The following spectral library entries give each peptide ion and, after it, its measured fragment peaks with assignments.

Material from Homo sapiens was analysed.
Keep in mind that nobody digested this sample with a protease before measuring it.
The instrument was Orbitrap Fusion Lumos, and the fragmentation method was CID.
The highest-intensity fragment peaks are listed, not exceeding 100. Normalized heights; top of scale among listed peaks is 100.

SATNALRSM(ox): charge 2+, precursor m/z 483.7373
peak 151.081 I=30, peak 151.088 I=20, peak 170.359 I=3, peak 178.260 I=100
peak 180.510 I=4, peak 185.128 I=4, peak 209.103 I=10, peak 241.539 I=4
peak 253.085 I=30 y2, peak 254.149 I=5, peak 272.161 I=5, peak 299.620 I=5
peak 325.224 I=6, peak 353.218 I=20, peak 382.173 I=38, peak 391.178 I=9 y3-H2O
peak 395.697 I=39 y7-H2O^2, peak 404.702 I=41 y7^2, peak 408.745 I=6, peak 409.185 I=31 y3
peak 427.194 I=6 b5-H2O, peak 428.178 I=16 b5-NH3, peak 434.754 I=5, peak 444.333 I=5
peak 445.203 I=22 b5, peak 447.279 I=4, peak 465.231 I=8, peak 465.284 I=5
peak 465.729 I=21, peak 465.767 I=36, peak 465.821 I=14, peak 466.078 I=6
peak 466.220 I=19, peak 474.252 I=12, peak 474.289 I=8, peak 475.248 I=6
peak 492.756 I=19, peak 493.265 I=7, peak 502.260 I=8, peak 522.271 I=54 y4
peak 538.228 I=7, peak 558.287 I=7 b6, peak 560.525 I=9, peak 593.307 I=18 y5
peak 595.251 I=58, peak 598.298 I=6, peak 618.350 I=5, peak 669.414 I=5
peak 670.411 I=16, peak 705.659 I=5, peak 707.353 I=7 y6, peak 714.385 I=35 b7
peak 753.440 I=6, peak 757.446 I=18, peak 781.351 I=39, peak 800.425 I=6
peak 808.396 I=8 y7, peak 828.492 I=6, peak 907.750 I=6
Certainty: 0.99

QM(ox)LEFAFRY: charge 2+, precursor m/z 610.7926
peak 178.262 I=1, peak 195.076 I=1, peak 243.134 I=5 int LE, peak 258.091 I=1 b2-H2O
peak 259.075 I=7 b2-NH3, peak 276.101 I=1 b2, peak 308.160 I=1, peak 338.182 I=11 y2
peak 344.164 I=3, peak 355.070 I=2, peak 372.159 I=11 b3-NH3, peak 375.214 I=2 int AFR
peak 390.203 I=6 int LEF, peak 444.275 I=1, peak 444.311 I=1, peak 473.206 I=1
peak 485.251 I=20 y3, peak 485.285 I=1, peak 491.804 I=1, peak 500.218 I=3 b4-H2O
peak 501.202 I=15 b4-NH3, peak 511.250 I=5 b8-H2O^2, peak 518.229 I=1 b4, peak 520.256 I=9 b8^2
peak 522.284 I=2 int FAFR, peak 550.554 I=2, peak 550.755 I=2, peak 550.958 I=2
peak 551.156 I=2, peak 551.363 I=1, peak 556.288 I=32 y4, peak 567.366 I=2
peak 567.795 I=1, peak 569.788 I=35, peak 573.364 I=1, peak 573.492 I=1
peak 573.617 I=1, peak 573.745 I=1, peak 592.782 I=2, peak 593.367 I=4
peak 601.788 I=97 prec-H2O^2, peak 602.288 I=100 prec-H2O^2+i, peak 630.259 I=2, peak 636.300 I=1
peak 648.271 I=9 b5-NH3, peak 651.327 I=1, peak 701.298 I=1, peak 703.357 I=36 y5
peak 719.308 I=9 b6-NH3, peak 749.382 I=1, peak 832.400 I=12 y6, peak 862.463 I=1
peak 865.389 I=1 b7-H2O, peak 866.378 I=2 b7-NH3, peak 945.484 I=14 y7, peak 999.536 I=2
peak 1015.535 I=2, peak 1022.480 I=6 b8-NH3
Certainty: 0.99

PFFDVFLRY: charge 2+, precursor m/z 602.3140
peak 160.159 I=1, peak 178.259 I=39, peak 182.081 I=3 y1, peak 206.657 I=2
peak 215.469 I=2, peak 217.133 I=26 a2, peak 245.128 I=24 b2, peak 263.107 I=2
peak 289.383 I=2, peak 307.132 I=2, peak 329.149 I=2, peak 338.182 I=22 y2
peak 368.672 I=2, peak 380.293 I=2, peak 381.299 I=8, peak 392.196 I=10 b3
peak 395.185 I=3, peak 417.263 I=2 int FLR, peak 435.269 I=3, peak 435.328 I=12
peak 439.210 I=3, peak 451.266 I=15 y3, peak 458.276 I=2, peak 469.679 I=2
peak 475.289 I=24, peak 485.251 I=2, peak 501.204 I=2, peak 502.201 I=3
peak 502.301 I=4, peak 507.224 I=28 b4, peak 511.777 I=77 b8^2, peak 542.536 I=2
peak 547.286 I=3, peak 548.360 I=11, peak 548.559 I=2, peak 556.289 I=3
peak 566.372 I=14, peak 567.282 I=3, peak 569.780 I=4, peak 571.212 I=2
peak 574.680 I=3, peak 578.299 I=3, peak 578.726 I=4, peak 583.752 I=3
peak 584.003 I=2, peak 584.233 I=12, peak 584.333 I=5, peak 584.381 I=30
peak 584.943 I=3, peak 598.335 I=28 y4, peak 660.047 I=3, peak 697.403 I=25 y5
peak 701.085 I=2, peak 703.356 I=4, peak 719.307 I=4, peak 754.368 I=3
peak 778.429 I=7, peak 812.431 I=36 y6, peak 866.365 I=3, peak 866.448 I=8 b7
peak 954.470 I=3, peak 959.499 I=100 y7, peak 982.516 I=3, peak 1022.478 I=9
peak 1026.542 I=3, peak 1027.530 I=2, peak 1070.552 I=2, peak 1106.574 I=12 y8
peak 1201.558 I=2
Certainty: 0.99

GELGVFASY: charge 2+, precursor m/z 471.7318
peak 151.080 I=6, peak 151.088 I=7, peak 175.119 I=1, peak 178.254 I=13
peak 178.264 I=18, peak 202.107 I=5, peak 227.102 I=2, peak 237.110 I=1
peak 245.186 I=3, peak 250.154 I=1, peak 258.108 I=2, peak 269.138 I=1
peak 284.683 I=1, peak 300.155 I=2 b3, peak 302.115 I=2, peak 302.196 I=2
peak 314.190 I=1, peak 317.879 I=1, peak 325.150 I=2, peak 336.229 I=2
peak 339.140 I=2, peak 340.150 I=4 y3, peak 340.189 I=2, peak 353.212 I=1
peak 357.177 I=2 b4, peak 359.204 I=2, peak 361.218 I=1, peak 371.219 I=9
peak 373.136 I=2, peak 381.006 I=2, peak 384.583 I=2, peak 389.682 I=1
peak 400.267 I=2, peak 401.148 I=2, peak 407.205 I=1, peak 407.674 I=1
peak 408.123 I=1, peak 413.114 I=1, peak 414.300 I=5, peak 417.020 I=2
peak 421.211 I=2, peak 425.146 I=2, peak 425.177 I=2, peak 426.056 I=1
peak 426.096 I=8, peak 426.133 I=2, peak 426.198 I=2, peak 426.264 I=6
peak 428.265 I=2, peak 428.470 I=10, peak 428.669 I=8, peak 428.871 I=5
peak 429.073 I=1, peak 434.683 I=1, peak 435.162 I=2, peak 435.201 I=5
peak 435.232 I=2, peak 435.262 I=6, peak 436.245 I=2, peak 436.316 I=2
peak 437.144 I=4, peak 437.180 I=7, peak 437.218 I=5, peak 437.275 I=2
peak 438.234 I=12 b5-H2O, peak 441.186 I=2, peak 442.161 I=2, peak 443.156 I=2
peak 444.210 I=5, peak 444.293 I=8, peak 445.946 I=1, peak 451.266 I=2
peak 451.518 I=2, peak 453.172 I=11, peak 453.213 I=27, peak 453.273 I=52
peak 453.342 I=5, peak 453.471 I=2, peak 453.784 I=2, peak 454.042 I=2
peak 454.088 I=2, peak 454.157 I=2, peak 454.192 I=8, peak 454.256 I=16
peak 454.315 I=2, peak 454.994 I=2, peak 455.225 I=7, peak 455.293 I=2
peak 456.245 I=82 b5, peak 487.219 I=100 y4, peak 498.731 I=2, peak 516.983 I=2
peak 517.377 I=1, peak 550.348 I=1, peak 560.244 I=2, peak 603.312 I=2 b6
peak 716.465 I=2, peak 744.448 I=2, peak 753.327 I=2, peak 828.397 I=2
Certainty: 0.85